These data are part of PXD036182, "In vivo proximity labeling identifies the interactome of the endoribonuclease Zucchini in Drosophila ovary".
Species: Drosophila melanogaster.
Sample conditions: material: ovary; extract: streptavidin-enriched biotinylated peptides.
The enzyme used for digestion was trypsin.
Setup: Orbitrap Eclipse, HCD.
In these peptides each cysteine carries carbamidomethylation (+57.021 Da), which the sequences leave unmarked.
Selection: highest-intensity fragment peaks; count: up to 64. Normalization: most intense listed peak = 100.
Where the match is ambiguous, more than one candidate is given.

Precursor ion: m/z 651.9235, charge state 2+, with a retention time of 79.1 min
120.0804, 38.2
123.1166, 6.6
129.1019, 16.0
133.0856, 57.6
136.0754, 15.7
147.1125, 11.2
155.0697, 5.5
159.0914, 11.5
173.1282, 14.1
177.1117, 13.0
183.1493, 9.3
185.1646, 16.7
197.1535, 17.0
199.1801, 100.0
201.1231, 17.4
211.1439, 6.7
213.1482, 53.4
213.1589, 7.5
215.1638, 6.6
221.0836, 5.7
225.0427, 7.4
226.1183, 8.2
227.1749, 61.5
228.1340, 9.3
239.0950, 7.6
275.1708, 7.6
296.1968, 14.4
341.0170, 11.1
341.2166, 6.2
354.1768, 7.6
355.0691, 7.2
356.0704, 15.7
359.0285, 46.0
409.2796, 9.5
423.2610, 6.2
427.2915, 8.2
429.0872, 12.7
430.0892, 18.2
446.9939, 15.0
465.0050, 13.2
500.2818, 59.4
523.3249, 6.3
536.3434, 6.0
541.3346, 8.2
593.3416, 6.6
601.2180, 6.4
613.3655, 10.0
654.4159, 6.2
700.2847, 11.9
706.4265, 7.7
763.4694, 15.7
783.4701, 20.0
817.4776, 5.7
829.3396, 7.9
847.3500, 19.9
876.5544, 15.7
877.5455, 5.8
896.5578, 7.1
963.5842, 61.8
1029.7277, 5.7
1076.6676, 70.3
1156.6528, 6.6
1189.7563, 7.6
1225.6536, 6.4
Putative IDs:
#1 LIISLINLYLK [99%]
Formula: C64H111N13O15; Monoisotopic mass: 1301.8323 Da; Mass error: +0.1 ppm; Cleavages seen: 8 of 10; Protein: Nuclear pore complex protein Nup154 (Nup154, Q9V463); Location: 819-829; Taxon: Drosophila melanogaster; Peptide ends: one end was not made by the enzyme
Explained peaks: y1-H2O at 129.10 | Imm-Y at 136.08 | y1 at 147.11 | a2 at 199.18 | b2 at 227.17 | int(LIN) at 341.22 | b4-H2O at 409.28 | y3 at 423.26 | b4 at 427.29 | y4 at 536.34 | y6 at 763.47 | y7 at 876.55 | y8 at 963.58 | y9 at 1076.67 | y10 at 1189.76